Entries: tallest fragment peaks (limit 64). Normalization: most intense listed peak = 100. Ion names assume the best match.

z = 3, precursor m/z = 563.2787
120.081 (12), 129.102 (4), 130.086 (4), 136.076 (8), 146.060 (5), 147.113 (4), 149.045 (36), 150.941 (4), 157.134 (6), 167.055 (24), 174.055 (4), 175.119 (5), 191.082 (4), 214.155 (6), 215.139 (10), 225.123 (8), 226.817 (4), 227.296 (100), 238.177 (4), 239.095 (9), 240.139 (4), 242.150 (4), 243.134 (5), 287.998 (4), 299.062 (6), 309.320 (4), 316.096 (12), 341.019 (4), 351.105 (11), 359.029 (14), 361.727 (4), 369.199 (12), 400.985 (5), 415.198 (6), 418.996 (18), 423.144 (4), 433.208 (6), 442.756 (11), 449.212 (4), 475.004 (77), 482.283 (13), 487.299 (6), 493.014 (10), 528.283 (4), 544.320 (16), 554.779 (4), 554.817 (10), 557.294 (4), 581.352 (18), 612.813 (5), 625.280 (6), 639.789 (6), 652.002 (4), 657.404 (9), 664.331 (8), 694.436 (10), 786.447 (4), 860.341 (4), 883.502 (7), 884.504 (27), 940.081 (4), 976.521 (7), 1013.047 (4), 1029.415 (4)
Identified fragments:
  175.119 y1
  487.299 y4
  544.320 y5
  657.404 y6
  786.447 y7
  976.521 y8
  557.294 y9^2+
  612.813 y10-NH3^2+
  316.096 b3-H2O
What it could be:
* EGM[+15.9949]LQHW[+3.9949]ELGQALR (40%)
* something else (60%)
Neutral mass: 1686.814 Da

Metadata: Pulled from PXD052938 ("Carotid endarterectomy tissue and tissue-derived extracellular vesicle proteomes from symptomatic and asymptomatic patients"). Source species: Homo sapiens. Tissue was pulverised and extracted in RIPA buffer. EVs were isolated by collagenase digestion, size exclusion chromatography and density gradient ultracentrifugation. Digestion used the PreOmics iST kit (Lys-C/trypsin). Label-free LC-MS/MS was run on an Orbitrap Exploris 480. Protease for the digest: trypsin. Instrument used: Orbitrap Exploris 480. Fragmentation used: HCD.